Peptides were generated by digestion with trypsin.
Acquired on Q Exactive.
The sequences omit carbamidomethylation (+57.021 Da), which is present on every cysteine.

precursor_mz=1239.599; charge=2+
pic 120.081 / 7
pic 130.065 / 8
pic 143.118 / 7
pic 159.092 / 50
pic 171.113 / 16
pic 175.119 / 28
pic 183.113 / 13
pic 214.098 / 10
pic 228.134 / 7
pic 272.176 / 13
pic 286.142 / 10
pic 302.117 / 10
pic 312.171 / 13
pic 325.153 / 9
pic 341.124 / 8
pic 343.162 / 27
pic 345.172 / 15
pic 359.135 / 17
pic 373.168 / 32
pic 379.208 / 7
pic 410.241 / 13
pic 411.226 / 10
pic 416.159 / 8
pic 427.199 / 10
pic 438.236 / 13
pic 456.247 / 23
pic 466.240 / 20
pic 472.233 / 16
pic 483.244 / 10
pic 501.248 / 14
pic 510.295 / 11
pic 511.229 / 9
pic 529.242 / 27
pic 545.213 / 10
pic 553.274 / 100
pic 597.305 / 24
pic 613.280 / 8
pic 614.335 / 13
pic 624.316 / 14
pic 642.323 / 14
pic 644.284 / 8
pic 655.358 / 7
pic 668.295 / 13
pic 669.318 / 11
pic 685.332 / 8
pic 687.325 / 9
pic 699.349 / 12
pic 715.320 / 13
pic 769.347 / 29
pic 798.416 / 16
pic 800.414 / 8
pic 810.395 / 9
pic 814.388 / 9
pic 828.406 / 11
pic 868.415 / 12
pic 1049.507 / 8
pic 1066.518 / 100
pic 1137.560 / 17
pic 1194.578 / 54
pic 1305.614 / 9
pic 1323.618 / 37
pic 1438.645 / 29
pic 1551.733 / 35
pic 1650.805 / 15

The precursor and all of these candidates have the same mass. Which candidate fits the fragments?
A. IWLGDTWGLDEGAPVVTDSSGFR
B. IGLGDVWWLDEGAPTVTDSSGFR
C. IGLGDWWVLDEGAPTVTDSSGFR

C. Match counts for b and y ions: 7 for A, 15 for B and 18 for C.

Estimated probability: 0.99
Ions assigned: 553.27: y5+, 1066.52: y10+, 1194.58: y12+, 159.09: W immonium, 1323.62: y13+, 1551.73: y15+, 373.17: int(WW), 1438.65: y14+, 769.35: y7+, 175.12: y1+, 343.16: int(GLGD), 456.25: b5+, 466.24: y4+, 1137.56: y11+, 359.14: int(GDW), 171.11: b2+, 472.23: int(WWV), 1650.81: y16+, 345.17: int(WW-CO), 642.32: b6+, 624.32: b6-H2O+, 438.24: b5-H2O+, 668.30: y6+, 868.42: y8+, 828.41: b7+, 545.21: int(GDWW), 286.14: int(LGD), 810.40: b7-H2O+, 1305.61: y13-H2O+, 800.41: a7+, 143.12: a2+, 379.21: y3+, 228.13: int(GLG), 120.08: F immonium